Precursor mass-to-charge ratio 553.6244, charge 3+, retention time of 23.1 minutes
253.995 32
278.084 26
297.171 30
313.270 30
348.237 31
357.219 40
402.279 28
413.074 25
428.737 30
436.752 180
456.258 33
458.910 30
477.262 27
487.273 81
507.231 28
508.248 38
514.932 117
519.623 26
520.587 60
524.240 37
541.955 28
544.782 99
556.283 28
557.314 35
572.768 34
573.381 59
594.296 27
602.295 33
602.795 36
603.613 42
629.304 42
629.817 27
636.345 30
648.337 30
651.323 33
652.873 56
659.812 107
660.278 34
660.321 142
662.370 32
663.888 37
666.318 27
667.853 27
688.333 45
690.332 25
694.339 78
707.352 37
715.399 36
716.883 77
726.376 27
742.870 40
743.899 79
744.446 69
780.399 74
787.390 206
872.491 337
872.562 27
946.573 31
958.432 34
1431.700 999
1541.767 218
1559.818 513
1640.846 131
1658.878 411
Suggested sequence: VKLDDTDQRTPGWK (confidence 0.99)
Calculated monoisotopic mass: 1657.8424 Da
Precursor mass error: +5.4 ppm
Intensity explained: 54%
Bonds covered: 7 of 13
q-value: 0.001
Order taken from the database: T6-D7, Q8-T10, P11-K14
Marked peaks:
| m/z | ion |
|---|---|
| 357.219 | int KLD |
| 436.752 | y7++ |
| 487.273 | y4 |
| 544.782 | y9++ |
| 602.295 | y10++ |
| 602.795 | y10++ isotope |
| 659.812 | y11++ |
| 707.352 | y12-H2O++ |
| 780.399 | y13++ |
| 787.390 | b7 |
| 872.491 | y7 |
| 1431.700 | y12 |
| 1541.767 | y13-H2O |
| 1559.818 | y13 |

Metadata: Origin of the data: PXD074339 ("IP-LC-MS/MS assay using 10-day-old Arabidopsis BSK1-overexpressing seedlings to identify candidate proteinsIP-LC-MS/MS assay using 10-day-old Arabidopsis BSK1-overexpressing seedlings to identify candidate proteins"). The sample comes from Arabidopsis thaliana. Sample conditions: material: seedlings; time: 10 days; extract: anti-GFP immunoprecipitation. Protein digestion was performed with trypsin. Acquisition details: instrument timsTOF Pro, fragmentation CID.